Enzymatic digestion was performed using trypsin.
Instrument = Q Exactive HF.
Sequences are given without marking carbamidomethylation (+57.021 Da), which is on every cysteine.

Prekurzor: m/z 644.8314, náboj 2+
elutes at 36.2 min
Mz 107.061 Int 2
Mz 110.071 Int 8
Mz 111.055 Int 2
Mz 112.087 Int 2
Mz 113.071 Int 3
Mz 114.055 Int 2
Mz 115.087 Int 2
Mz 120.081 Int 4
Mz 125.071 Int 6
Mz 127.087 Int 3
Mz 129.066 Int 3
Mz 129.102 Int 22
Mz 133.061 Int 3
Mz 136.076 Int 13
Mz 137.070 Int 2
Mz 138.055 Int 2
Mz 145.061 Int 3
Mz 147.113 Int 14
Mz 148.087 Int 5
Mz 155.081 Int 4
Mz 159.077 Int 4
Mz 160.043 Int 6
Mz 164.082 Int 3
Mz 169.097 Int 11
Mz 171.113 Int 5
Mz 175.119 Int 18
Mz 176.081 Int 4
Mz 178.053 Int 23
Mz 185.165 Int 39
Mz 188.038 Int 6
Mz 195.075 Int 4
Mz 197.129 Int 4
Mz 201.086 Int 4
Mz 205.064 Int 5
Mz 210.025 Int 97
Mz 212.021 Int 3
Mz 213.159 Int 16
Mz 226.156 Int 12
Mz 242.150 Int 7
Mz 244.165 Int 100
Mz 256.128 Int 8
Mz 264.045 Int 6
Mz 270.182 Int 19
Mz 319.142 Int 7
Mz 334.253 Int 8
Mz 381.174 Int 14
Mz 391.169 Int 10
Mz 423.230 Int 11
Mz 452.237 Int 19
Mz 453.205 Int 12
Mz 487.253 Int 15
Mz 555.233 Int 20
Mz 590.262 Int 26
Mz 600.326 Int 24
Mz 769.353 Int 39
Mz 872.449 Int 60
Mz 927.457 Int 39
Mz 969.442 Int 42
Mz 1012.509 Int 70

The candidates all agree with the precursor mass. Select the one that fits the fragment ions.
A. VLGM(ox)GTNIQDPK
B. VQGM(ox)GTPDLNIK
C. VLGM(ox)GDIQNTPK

VLGM(ox)GTNIQDPK, candidate A.

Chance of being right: 0.99
Peak labels:
244.17 y_2
1012.51 y_10-CH4SO
872.45 y_8
185.17 a_2
600.33 y_5
129.10 y_1-H2O
270.18 b_3
213.16 b_2
487.25 y_4
147.11 y_1
226.16 y_2-H2O